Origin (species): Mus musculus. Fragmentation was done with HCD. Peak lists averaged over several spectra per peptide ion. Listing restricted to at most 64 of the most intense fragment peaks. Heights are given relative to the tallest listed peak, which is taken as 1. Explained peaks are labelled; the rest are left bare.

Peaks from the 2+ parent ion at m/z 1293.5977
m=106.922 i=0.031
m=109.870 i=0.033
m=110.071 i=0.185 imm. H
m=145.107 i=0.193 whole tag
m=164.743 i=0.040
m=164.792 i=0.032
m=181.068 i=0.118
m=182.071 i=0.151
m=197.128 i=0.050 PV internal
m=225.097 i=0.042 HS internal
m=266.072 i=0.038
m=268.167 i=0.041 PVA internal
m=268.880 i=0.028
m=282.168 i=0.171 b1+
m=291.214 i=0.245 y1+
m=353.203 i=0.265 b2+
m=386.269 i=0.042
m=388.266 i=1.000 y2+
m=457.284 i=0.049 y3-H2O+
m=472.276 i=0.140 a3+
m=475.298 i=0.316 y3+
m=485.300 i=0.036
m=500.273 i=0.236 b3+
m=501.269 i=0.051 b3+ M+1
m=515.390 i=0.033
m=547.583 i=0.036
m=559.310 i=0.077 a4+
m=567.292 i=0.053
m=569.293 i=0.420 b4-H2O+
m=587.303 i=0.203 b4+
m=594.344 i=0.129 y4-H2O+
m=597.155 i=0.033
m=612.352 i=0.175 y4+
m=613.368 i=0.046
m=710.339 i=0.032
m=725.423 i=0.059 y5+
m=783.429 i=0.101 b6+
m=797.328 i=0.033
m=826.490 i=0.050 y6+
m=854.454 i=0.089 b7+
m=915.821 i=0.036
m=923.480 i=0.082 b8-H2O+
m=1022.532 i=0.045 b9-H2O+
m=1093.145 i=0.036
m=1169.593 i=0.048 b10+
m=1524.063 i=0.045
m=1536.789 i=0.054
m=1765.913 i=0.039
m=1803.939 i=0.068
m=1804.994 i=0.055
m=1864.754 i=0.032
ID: [+144.1021]-HAFSPVASVES[+79.9663]AS[+79.9663]GETLHSPK[+144.1021]
Match probability: 0.60
Other candidates: [+144.1021]-HAFSPVAS[+79.9663]VES[+79.9663]ASGETLHSPK[+144.1021] (confidence 0.15); [+144.1021]-HAFSPVAS[+79.9663]VESAS[+79.9663]GETLHSPK[+144.1021] (confidence 0.15)
The site of the modification is ambiguous.
From protein: Alpha-2-HS-glycoprotein (Ahsg, P29699)
Residues: 302-322